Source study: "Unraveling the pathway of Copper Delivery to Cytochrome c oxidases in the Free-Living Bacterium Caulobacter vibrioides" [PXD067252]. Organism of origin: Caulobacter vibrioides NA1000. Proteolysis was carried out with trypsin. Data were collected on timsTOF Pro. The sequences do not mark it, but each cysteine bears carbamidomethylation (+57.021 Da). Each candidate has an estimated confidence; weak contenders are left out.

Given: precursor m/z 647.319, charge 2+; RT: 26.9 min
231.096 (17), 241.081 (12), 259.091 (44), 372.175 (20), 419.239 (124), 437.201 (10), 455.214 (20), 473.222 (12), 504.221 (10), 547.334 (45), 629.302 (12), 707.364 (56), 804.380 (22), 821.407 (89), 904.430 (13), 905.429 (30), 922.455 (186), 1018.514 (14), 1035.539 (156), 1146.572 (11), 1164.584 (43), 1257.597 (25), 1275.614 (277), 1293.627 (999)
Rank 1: EEITNCKPFR
Confidence in the match: confident
Monoisotopic mass: 1292.6183 Da
Protein match: TonB-dependent outer membrane receptor ChvT (chvT, A0A0H3CCA6)
Peaks accounted for: {"419.239": "y(3)", "547.334": "y(4)", "707.364": "y(5)", "821.407": "y(6)", "922.455": "y(7)", "1035.539": "y(8)", "1164.584": "y(9)", "259.091": "b(2)", "372.175": "b(3)", "473.222": "b(4)", "804.380": "y(6)-NH3", "905.429": "y(7)-NH3", "1018.514": "y(8)-NH3", "1146.572": "y(9)-H2O", "241.081": "b(2)-H2O", "455.214": "b(4)-H2O", "231.096": "a(2)", "1293.627": "prec", "504.221": "int. TNCK"}